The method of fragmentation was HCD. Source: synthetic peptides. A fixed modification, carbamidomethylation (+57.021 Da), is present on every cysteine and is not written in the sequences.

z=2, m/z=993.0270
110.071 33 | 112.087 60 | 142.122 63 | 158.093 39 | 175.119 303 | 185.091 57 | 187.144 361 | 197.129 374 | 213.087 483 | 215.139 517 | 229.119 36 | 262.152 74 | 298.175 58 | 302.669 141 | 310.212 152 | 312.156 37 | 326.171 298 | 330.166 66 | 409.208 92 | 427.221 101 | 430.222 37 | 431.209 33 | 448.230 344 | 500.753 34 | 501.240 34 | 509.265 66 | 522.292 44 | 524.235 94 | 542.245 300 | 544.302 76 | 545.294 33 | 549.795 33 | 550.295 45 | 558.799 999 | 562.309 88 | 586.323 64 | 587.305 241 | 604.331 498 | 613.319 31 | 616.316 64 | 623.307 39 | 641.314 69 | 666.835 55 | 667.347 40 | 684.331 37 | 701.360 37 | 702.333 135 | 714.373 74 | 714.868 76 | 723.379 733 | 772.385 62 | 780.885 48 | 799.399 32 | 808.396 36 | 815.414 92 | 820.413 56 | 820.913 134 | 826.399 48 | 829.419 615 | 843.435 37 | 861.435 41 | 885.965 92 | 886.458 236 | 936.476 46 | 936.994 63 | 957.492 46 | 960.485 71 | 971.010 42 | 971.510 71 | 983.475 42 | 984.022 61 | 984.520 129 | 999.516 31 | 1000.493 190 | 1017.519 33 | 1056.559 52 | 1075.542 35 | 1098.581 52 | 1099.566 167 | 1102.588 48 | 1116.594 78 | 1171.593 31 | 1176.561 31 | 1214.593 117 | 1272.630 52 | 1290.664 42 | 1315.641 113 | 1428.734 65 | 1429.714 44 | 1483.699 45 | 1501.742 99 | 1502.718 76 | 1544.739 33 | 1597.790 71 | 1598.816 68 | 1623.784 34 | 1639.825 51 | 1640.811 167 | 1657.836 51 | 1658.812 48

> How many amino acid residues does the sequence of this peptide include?
17 residues in total.

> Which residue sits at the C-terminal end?
It is arginine (R).

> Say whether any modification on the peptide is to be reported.
Nope.

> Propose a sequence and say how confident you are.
{"ITIPDLTDVNAIDRWSR": "99%"}

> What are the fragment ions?
* 558.799 = y9^2
* 723.379 = y12^2
* 829.419 = y14^2
* 215.139 = b2
* 604.331 = y4
* 213.087 = int PD
* 197.129 = b2-H2O
* 187.144 = a2
* 448.230 = y3
* 175.119 = y1
* 542.245 = int PDLTD
* 326.171 = int IPD
* 587.305 = y4-NH3
* 886.458 = y7-NH3
* 1000.493 = y8-NH3
* 1640.811 = y14-NH3
* 1099.566 = y9-NH3
* 310.212 = b3-H2O
* 702.333 = y5-NH3
* 820.913 = y14-NH3^2
* 984.520 = parent-NH3^2
* 1214.593 = y10-NH3
* 1315.641 = y11-NH3
* 427.221 = int TIPD
* 885.965 = y15^2
* 815.414 = y6-NH3
* 1116.594 = y9
* 714.868 = y12-NH3^2
* 262.152 = y2
* 714.373 = y12-H2O^2
* 641.314 = int PDLTDV
* 509.265 = y8^2
* 330.166 = int DLT
* 1428.734 = y12-NH3
* 586.323 = y4-H2O
* 616.316 = y10^2
* 772.385 = y13-NH3^2
* 984.022 = parent-H2O^2
* 112.087 = R-NH3 immonium
* 185.091 = int PD-CO
* 820.413 = y14-H2O^2
* 666.835 = y11^2
* 1098.581 = y9-H2O
* 1657.836 = y14
* 1639.825 = y14-H2O
* 780.885 = y13^2
* 936.476 = y16^2
* 550.295 = y9-H2O^2 iso1
* 522.292 = b5-H2O
* 158.093 = y1-NH3
* 430.222 = y3-H2O
* 312.156 = int DLT-H2O
* 229.119 = int DL
* 500.753 = y8-NH3^2
* 549.795 = y9-H2O^2
* 431.209 = y3-NH3
* 1017.519 = y8
* 999.516 = y8-H2O

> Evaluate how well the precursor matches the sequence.
theoretical_mz=993.0262; error=+0.8 ppm.

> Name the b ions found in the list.
b2.

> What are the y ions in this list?
y1, y2, y3, y4, y8, y9, y10, y11, y12, y13, y14, y15 and y16.